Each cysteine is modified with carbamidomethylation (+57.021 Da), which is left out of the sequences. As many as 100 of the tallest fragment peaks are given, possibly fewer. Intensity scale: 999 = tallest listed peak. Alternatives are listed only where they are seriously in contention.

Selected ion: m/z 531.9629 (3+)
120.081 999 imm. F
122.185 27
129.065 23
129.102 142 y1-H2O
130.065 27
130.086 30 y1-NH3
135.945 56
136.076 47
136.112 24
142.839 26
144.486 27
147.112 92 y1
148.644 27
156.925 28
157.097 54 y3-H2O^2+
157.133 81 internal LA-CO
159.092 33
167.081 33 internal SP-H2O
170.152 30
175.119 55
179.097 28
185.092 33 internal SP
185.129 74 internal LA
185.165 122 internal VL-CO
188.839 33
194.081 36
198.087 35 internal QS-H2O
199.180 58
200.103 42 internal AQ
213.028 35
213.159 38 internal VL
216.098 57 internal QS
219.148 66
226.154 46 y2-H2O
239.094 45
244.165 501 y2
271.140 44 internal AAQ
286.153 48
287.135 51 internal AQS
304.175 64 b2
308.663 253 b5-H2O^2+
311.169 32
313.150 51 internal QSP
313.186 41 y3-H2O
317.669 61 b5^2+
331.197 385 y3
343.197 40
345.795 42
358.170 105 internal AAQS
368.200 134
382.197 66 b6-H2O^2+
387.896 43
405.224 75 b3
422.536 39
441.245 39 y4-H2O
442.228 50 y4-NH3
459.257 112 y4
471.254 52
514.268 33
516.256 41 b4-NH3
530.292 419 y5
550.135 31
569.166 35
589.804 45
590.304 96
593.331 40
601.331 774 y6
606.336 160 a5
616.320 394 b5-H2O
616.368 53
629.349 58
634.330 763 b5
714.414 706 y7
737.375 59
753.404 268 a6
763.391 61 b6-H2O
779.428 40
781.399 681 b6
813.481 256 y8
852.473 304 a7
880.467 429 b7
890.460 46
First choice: RFTQTFVLAAQSPK
Chance of being right: 99%
Close rivals: nothing close
Molecular formula: C73H116N20O20 | Monoisotopic mass: 1592.8675 Da | Observed mass: 1592.867 Da | Order taken from the database: R1-F2, Q4-T5

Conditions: Peptides were generated by digestion with trypsin. The instrument in this experiment was Orbitrap Fusion.